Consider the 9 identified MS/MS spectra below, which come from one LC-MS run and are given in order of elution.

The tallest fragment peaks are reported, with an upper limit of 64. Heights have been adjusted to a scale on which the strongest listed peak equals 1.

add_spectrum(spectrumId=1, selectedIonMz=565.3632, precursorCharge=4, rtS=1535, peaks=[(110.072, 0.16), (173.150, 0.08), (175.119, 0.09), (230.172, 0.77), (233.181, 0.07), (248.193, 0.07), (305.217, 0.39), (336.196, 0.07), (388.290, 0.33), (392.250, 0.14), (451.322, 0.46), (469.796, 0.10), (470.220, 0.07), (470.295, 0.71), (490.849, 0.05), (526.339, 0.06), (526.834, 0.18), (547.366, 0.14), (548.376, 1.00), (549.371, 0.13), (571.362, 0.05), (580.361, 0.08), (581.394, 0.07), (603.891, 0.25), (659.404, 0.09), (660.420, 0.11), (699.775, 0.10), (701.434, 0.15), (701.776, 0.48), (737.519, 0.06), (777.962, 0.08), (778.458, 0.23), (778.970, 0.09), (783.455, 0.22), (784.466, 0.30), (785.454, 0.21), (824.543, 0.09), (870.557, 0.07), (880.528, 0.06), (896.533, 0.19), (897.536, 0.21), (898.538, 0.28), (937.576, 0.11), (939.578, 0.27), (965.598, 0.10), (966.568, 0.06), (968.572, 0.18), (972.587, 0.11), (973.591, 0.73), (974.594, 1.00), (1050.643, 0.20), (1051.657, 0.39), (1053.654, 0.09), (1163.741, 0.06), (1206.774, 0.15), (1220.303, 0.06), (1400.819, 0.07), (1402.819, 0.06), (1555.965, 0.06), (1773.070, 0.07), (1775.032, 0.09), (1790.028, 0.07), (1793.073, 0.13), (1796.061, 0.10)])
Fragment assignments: 548.376 (y2); 470.295 (b3(2+)); 451.322 (y1); 305.217 (whole tag); 939.578 (b3); 603.891 (y5(2+)); 526.834 (b4(2+)); 1206.774 (y5); 824.543 (b2); 659.404 (internal PEK(tmtpro)); 737.519 (b1); 490.849 (y3(2+))
Possible peptides:
* (tmtpro)-K(tmtpro)SDIPEK(tmtpro)PK(tmtpro), probability 99%
Monoisotopic mass: 2257.4152 Da; Intensity explained: 29%; Organism: Mus musculus

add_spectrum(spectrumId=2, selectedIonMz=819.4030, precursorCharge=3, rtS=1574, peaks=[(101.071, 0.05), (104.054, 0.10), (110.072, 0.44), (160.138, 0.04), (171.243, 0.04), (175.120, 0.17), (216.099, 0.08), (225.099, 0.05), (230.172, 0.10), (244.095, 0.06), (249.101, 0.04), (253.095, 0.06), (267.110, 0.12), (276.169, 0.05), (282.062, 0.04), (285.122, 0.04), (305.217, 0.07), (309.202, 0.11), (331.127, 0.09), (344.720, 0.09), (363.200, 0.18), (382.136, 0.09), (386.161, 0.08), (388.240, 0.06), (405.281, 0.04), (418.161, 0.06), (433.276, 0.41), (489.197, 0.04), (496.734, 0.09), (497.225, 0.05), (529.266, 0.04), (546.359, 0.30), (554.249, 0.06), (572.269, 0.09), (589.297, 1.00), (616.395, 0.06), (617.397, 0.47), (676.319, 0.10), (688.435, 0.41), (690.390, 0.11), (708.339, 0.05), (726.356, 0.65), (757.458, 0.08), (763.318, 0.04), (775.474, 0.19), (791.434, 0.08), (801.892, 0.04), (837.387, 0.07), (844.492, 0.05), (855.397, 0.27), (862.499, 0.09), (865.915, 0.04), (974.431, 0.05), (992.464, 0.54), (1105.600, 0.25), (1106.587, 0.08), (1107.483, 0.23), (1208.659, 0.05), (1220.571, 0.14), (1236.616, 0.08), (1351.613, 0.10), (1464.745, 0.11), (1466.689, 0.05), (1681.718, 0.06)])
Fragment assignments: 589.297 (y5); 726.356 (y6); 992.464 (y8); 617.397 (b3); 110.072 (imm(H)); 688.435 (b4); 433.276 (b1); 546.359 (b2); 855.397 (y7); 1105.600 (b8); 1107.483 (y9); 775.474 (b5); 363.200 (y3); 175.120 (y1); 1220.571 (y10); 267.110 (internal HE); 1464.745 (b11); 104.054 (imm(M)); 1351.613 (y11); 676.319 (y11(2+)); 862.499 (b6); 496.734 (y8(2+)); 382.136 (internal DHE); 331.127 (internal SQD); 572.269 (y5-NH3); 1236.616 (b9); 757.458 (b5-H2O); 216.099 (internal SQ); 305.217 (whole tag); 837.387 (y7-H2O); 418.161 (internal SSQD); 253.095 (internal DH); 554.249 (y9(2+)); 244.095 (internal QD); 1681.718 (y14); 225.099 (internal DH-CO); 844.492 (b6-H2O); 101.071 (imm(Q)); 276.169 (y2); 708.339 (y6-H2O); 249.101 (internal HE-H2O); 865.915 (b13(2+)); 405.281 (a1)
Possible peptides:
* (tmtpro)-QLAASSQDMIDHEHPESTR, probability 99%
Monoisotopic mass: 2455.1722 Da; Intensity explained: 86%; Organism: Mus musculus

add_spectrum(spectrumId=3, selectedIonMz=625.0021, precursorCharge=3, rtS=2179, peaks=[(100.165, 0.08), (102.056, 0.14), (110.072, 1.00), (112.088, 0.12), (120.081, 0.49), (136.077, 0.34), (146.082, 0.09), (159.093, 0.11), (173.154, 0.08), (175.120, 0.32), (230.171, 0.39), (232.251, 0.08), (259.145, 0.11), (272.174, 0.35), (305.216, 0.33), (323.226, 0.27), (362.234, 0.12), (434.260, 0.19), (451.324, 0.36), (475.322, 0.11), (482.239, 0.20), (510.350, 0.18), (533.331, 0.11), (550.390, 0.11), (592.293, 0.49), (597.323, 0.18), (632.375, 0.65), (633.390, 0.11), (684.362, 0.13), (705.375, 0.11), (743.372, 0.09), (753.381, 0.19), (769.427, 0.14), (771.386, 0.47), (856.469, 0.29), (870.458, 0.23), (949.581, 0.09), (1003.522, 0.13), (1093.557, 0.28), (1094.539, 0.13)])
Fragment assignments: 110.072 (imm(H)); 632.375 (y6); 120.081 (imm(F)); 771.386 (b4); 136.077 (imm(Y)); 305.216 (whole tag); 175.120 (y1); 856.469 (y8); 870.458 (b5); 753.381 (b4-H2O); 434.260 (b1); 597.323 (b2); 102.056 (imm(E)); 769.427 (y7); 684.362 (b3); 112.088 (imm(R-NH3)); 259.145 (y2-NH3)
Possible peptides:
* (tmtpro)-EYSSVFSHGVSITR, probability 99%
Monoisotopic mass: 1871.9702 Da; Intensity explained: 57%; Organism: Mus musculus

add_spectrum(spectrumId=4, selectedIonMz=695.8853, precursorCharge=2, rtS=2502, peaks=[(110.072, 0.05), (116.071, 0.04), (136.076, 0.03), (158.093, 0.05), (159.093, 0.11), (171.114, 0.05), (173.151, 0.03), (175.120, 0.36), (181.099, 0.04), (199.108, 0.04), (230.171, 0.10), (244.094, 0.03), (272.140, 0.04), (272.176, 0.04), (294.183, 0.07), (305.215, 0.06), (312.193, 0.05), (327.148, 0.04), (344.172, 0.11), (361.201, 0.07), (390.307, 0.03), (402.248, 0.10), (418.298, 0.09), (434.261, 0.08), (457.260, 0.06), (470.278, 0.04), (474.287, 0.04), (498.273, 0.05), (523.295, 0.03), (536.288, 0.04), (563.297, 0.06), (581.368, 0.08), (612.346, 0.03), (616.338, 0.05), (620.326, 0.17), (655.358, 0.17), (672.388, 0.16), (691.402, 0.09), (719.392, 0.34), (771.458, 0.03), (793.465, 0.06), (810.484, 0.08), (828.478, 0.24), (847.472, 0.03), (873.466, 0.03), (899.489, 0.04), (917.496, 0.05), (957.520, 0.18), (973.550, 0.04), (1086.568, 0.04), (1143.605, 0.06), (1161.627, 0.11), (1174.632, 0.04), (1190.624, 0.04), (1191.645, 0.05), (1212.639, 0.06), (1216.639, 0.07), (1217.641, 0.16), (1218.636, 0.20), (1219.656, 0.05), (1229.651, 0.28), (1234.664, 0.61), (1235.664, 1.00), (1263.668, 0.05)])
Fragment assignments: 175.120 (y1); 719.392 (b4); 828.478 (y7); 957.520 (y8); 620.326 (b3); 655.358 (y5-NH3); 672.388 (y5); 344.172 (y2-NH3); 159.093 (imm(W)); 691.402 (a4); 434.261 (b1); 294.183 (internal PTL-H2O); 361.201 (y2); 563.297 (b2); 457.260 (y3-NH3); 305.215 (whole tag); 917.496 (b6); 312.193 (internal PTL); 498.273 (internal PTLW); 158.093 (y1-NH3); 474.287 (y3); 899.489 (b6-H2O); 771.458 (y6)
Possible peptides:
* (tmtpro)-EEGVPTLWR, probability 90%
Monoisotopic mass: 1389.7577 Da; Intensity explained: 39%; Organism: Mus musculus

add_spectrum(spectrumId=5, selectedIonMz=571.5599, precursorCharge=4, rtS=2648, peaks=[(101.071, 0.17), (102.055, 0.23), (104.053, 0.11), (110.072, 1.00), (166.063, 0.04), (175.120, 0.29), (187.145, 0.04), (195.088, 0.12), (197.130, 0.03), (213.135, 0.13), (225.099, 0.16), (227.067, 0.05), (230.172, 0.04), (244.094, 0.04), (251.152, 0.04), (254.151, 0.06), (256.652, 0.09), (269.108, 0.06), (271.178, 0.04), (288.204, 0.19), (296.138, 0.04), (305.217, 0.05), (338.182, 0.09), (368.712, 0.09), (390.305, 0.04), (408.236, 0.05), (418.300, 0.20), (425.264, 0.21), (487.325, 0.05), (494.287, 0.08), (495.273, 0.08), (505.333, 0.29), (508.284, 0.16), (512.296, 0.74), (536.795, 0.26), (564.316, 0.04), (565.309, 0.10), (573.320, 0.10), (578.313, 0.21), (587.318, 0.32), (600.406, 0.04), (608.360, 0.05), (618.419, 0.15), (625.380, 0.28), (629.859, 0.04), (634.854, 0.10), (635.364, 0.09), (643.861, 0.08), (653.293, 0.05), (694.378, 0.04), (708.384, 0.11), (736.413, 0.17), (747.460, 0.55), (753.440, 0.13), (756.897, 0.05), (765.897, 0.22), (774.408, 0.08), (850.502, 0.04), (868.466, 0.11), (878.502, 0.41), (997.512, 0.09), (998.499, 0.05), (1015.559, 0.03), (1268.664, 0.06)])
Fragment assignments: 110.072 (imm(H)); 512.296 (y4); 747.460 (b4); 878.502 (b5); 587.318 (b8(2+)); 175.120 (y1); 505.333 (b2); 625.380 (y5); 536.795 (b7(2+)); 102.055 (imm(E)); 765.897 (b11(2+)); 578.313 (b8-H2O(2+)); 425.264 (y3); 418.300 (b1); 288.204 (y2); 736.413 (y6-NH3); 101.071 (imm(Q)); 508.284 (b6(2+)); 225.099 (internal SH); 618.419 (b3); 213.135 (y3(2+)); 753.440 (y6); 195.088 (internal HG); 708.384 (b10(2+)); 868.466 (y7); 104.053 (imm(M)); 634.854 (b9-H2O(2+)); 368.712 (y6-NH3(2+)); 997.512 (y8); 256.652 (y4(2+)); 338.182 (internal LSH); 643.861 (b9(2+)); 494.287 (y4-H2O); 495.273 (y4-NH3); 1268.664 (y11); 269.108 (internal MH); 487.325 (b2-H2O); 408.236 (y3-NH3); 305.217 (whole tag); 756.897 (b11-H2O(2+)); 251.152 (internal HL); 390.305 (a1); 296.138 (internal HGT); 850.502 (a5); 244.094 (internal DQ); 271.178 (y2-NH3); 600.406 (b3-H2O); 1015.559 (b6)
Possible peptides:
* (tmtpro)-ISIEMHGTLEDQLSHLR, probability 99%
Monoisotopic mass: 2282.2014 Da; Intensity explained: 90%; Organism: Mus musculus

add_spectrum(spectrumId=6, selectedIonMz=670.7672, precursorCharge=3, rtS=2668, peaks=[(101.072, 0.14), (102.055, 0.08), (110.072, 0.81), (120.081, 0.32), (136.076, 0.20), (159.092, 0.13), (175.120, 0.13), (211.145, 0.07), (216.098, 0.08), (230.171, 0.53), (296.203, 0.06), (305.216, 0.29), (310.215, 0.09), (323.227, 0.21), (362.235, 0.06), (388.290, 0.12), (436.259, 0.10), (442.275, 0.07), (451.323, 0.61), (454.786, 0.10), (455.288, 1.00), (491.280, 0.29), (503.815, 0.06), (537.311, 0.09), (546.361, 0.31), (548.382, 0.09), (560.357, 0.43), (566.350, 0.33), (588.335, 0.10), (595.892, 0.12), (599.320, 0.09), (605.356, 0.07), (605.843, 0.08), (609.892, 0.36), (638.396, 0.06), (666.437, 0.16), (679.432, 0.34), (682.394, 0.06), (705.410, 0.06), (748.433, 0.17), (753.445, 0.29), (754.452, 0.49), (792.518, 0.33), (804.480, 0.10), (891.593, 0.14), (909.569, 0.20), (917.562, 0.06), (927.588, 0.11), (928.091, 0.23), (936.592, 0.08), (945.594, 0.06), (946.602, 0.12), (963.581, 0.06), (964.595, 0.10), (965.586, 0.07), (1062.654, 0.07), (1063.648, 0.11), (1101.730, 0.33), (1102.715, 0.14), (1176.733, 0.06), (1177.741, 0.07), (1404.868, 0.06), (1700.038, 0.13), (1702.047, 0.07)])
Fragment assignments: 455.288 (b3(2+)); 451.323 (y1); 560.357 (b5(2+)); 609.892 (b6(2+)); 679.432 (y3); 1101.730 (y7); 566.350 (y2); 792.518 (y4); 305.216 (whole tag); 909.569 (b3); 666.437 (b7(2+)); 891.593 (y5); 310.215 (internal PLV); 362.235 (b1); 503.815 (b4(2+))
Possible peptides:
* (tmtpro)-GK(tmtpro)DPLVLLDK(tmtpro), probability 99%
Monoisotopic mass: 2009.2706 Da; Intensity explained: 40%; Organism: Mus musculus

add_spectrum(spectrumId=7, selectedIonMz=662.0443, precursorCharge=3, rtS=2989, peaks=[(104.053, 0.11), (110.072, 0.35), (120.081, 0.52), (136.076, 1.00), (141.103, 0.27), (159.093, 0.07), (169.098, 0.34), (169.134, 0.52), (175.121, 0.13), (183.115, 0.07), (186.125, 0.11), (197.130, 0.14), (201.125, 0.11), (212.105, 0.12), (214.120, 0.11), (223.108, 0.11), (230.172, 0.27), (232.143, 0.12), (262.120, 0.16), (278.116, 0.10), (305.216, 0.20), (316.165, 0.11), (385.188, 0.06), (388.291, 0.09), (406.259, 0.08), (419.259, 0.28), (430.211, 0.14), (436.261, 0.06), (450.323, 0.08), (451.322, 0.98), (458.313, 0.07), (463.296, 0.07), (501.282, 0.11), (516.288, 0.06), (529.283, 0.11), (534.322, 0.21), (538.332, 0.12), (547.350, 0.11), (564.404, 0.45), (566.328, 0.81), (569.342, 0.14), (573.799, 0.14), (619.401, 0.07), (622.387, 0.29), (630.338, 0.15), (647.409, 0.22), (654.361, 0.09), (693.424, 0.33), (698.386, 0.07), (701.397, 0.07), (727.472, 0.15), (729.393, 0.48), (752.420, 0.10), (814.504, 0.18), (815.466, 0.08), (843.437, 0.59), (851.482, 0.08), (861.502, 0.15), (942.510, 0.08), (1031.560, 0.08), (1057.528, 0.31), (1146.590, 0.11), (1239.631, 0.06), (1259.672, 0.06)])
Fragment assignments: 136.076 (imm(Y)); 451.322 (y1); 566.328 (b2); 843.437 (b4); 120.081 (imm(F)); 729.393 (b3); 564.404 (y2); 1057.528 (b6); 419.259 (b1); 305.216 (whole tag); 814.504 (y4); 727.472 (y3); 538.332 (a2); 186.125 (internal NV-CO); 214.120 (internal NV); 201.125 (internal IS); 278.116 (internal YN); 942.510 (b5); 183.115 (internal IS-H2O); 701.397 (a3); 1239.631 (b8-H2O)
Possible peptides:
* (tmtpro)-NFYNVDISYLK(tmtpro), probability 99%
Monoisotopic mass: 1983.0963 Da; Intensity explained: 52%; Organism: Mus musculus

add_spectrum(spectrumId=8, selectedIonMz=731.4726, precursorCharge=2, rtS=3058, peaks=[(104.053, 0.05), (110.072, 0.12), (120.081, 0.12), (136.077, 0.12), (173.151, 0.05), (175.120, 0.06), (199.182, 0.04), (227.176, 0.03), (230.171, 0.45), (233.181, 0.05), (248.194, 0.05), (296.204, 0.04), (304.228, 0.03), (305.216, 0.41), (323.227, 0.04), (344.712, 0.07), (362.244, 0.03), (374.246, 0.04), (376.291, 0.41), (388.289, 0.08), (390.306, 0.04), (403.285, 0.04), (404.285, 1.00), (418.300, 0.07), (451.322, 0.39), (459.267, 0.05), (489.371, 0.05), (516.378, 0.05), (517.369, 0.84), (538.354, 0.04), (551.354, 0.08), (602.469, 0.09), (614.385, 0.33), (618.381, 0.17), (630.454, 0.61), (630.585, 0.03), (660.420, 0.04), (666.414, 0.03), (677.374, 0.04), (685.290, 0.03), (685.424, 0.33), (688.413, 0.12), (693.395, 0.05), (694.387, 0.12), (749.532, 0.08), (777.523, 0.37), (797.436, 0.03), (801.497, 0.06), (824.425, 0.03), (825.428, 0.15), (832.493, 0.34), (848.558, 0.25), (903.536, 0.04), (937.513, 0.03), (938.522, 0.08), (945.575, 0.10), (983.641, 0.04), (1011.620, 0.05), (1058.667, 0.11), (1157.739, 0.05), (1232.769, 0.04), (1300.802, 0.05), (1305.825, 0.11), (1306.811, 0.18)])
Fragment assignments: 404.285 (b1); 517.369 (b2); 630.454 (b3); 376.291 (a1); 305.216 (whole tag); 451.322 (y1); 777.523 (b4); 832.493 (y4); 614.385 (y2); 685.424 (y3); 848.558 (b5); 136.077 (imm(Y)); 120.081 (imm(F)); 1058.667 (y6); 945.575 (y5); 749.532 (a4); 489.371 (a2); 1011.620 (b6); 199.182 (internal LI-CO); 374.246 (internal LIF); 227.176 (internal LI)
Possible peptides:
* (tmtpro)-VLIFAYK(tmtpro), probability 99%
Monoisotopic mass: 1460.9252 Da; Intensity explained: 66%; Organism: Mus musculus

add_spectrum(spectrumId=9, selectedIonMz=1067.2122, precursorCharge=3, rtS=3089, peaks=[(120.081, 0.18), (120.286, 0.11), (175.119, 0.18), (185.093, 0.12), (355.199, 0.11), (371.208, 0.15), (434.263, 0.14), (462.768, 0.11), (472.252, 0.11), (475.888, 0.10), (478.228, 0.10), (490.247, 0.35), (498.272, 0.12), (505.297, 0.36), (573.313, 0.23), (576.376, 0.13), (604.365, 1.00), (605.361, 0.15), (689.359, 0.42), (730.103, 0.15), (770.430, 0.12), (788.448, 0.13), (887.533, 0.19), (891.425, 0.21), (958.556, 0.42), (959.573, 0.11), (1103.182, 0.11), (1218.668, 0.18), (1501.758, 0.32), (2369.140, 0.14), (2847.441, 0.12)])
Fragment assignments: 604.365 (b3); 958.556 (b7); 505.297 (b2); 490.247 (y4); 1501.758 (y13); 891.425 (y7); 887.533 (b6); 175.119 (y1); 434.263 (b1); 576.376 (a3); 788.448 (b5); 185.093 (internal PS); 770.430 (b5-H2O); 355.199 (internal AVPS)
Possible peptides:
* (tmtpro)-EAVPSVAPSGLSGGGGAPGELTINWTPMSR, probability 90%
Monoisotopic mass: 3198.6304 Da; Intensity explained: 59%; Organism: Mus musculus

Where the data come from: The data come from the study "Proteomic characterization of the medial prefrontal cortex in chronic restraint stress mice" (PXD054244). In terms of species, the sample is from Mus musculus. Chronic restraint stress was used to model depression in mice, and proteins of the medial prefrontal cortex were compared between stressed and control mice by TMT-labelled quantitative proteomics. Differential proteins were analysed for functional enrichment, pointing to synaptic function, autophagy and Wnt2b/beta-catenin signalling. Sample details: material: medial prefrontal cortex. Enzyme: trypsin. Instrument of acquisition: Orbitrap Fusion Lumos.